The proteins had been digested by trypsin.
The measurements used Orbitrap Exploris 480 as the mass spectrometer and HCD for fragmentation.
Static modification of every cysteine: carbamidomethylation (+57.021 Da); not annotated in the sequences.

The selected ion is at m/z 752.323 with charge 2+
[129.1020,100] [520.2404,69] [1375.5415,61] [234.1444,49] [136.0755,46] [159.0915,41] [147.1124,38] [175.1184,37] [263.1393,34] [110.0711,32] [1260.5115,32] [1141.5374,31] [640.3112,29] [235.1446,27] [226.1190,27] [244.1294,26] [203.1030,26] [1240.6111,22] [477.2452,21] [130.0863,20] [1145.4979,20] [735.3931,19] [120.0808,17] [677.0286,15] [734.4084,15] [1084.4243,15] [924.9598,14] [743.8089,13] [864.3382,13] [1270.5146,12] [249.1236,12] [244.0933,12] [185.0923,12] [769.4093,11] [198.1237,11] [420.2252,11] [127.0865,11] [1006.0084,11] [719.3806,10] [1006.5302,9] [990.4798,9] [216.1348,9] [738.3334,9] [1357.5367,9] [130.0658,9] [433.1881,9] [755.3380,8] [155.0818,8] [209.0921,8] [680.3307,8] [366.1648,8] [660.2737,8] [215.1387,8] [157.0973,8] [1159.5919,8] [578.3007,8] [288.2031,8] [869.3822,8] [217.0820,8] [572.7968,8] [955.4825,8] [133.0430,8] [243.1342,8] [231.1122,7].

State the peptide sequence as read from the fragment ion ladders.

Precursor m/z = 752.323, charge = 2+, neutral mass = 1502.631 Da.

The y series is read from the C-terminus and starts from water plus a proton (19.018):
y1 147.1124: +128.0946 = K
y2 234.1444: +87.0320 = S
y3 420.2252: +186.0808 = W
y4 477.2452: +57.0200 = G
y5 640.3112: +163.0660 = Y
y6 755.3380: +115.0268 = D
y7 869.3822: +114.0442 = N
y9 1145.4979: +276.1157 = a gap (could be E + F, in either order)
y10 1260.5115: +115.0136 = D
y11 1375.5415: +115.0300 = a gap consistent with D
End of the y ladder to MH+: 128.10 = K

b ions read from the N-terminal end; the starting point is a proton (1.007):
b2 244.1294: +243.1221 = a gap (could be D + K, or R + S, in either order)
b 864.3382: +620.2088 = a gap that this step does not resolve
b 1084.4243: +220.0861 = a gap (could be G + Y, in either order)
b 1270.5146: +186.0903 = W
b 1357.5367: +87.0221 = S
What is left from the last b ion to MH+ less water: 128.09 = K

These singly charged ions give only part of the sequence: K(115.0300 Da)D(276.1157 Da)NDYGWSK.

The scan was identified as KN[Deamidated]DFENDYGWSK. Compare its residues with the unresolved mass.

115.0300: N[Deamidated], 115.027 by calculation
276.1157: FE, 276.111 by calculation
The whole peptide comes to 1502.631 Da, against 1502.631 measured.

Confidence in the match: 0.99
Assigned peaks: 120.0808 -> imm F; 129.1020 -> y1-H2O; 130.0863 -> y1-NH3; 136.0755 -> imm Y; 147.1124 -> y1; 159.0915 -> imm W; 216.1348 -> a2; 226.1190 -> b2-H2O; 234.1444 -> y2; 244.0933 -> internal-EN; 244.1294 -> b2; 420.2252 -> y3; 477.2452 -> y4; 640.3112 -> y5; 743.8089 -> p-NH3²⁺; 755.3380 -> y6; 864.3382 -> b7; 869.3822 -> y7; 1084.4243 -> b9; 1145.4979 -> y9; 1260.5115 -> y10; 1270.5146 -> b10; 1357.5367 -> b11; 1375.5415 -> y11